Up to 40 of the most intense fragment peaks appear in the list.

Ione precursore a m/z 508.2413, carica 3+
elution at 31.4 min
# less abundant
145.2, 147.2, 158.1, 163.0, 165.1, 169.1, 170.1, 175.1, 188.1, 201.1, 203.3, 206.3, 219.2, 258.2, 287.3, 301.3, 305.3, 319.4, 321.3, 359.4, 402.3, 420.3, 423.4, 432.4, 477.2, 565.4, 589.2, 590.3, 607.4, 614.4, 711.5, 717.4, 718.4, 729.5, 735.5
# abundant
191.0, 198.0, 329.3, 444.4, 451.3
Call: (+304.21)-DGE(-18.01)EAGAYDGPR (35%) or (+304.21)-DGEE(-18.01)AGAYDGPR (35%) or (+304.21)-D(-18.01)GEEAGAYDGPR (20%)
The fragments leave the site open.
Source protein: Protein disulfide-isomerase A3 (Pdia3, P11598)
Fragment ions under the best match:
y(1) 175.1
y(3) 329.3
b(1) 420.3
b(6)^2 423.4
y(4) 444.4
b(2) 477.2
y(5) 607.4
b(4) 717.4
b(4) iso1 718.4
y(7) 735.5

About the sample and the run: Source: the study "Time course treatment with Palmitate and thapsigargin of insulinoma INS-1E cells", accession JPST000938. Species sampled: Rattus rattus. Proteolysis: trypsin. These are CID spectra acquired on LTQ Orbitrap Velos. Fragment m/z values are accurate only to about 0.5.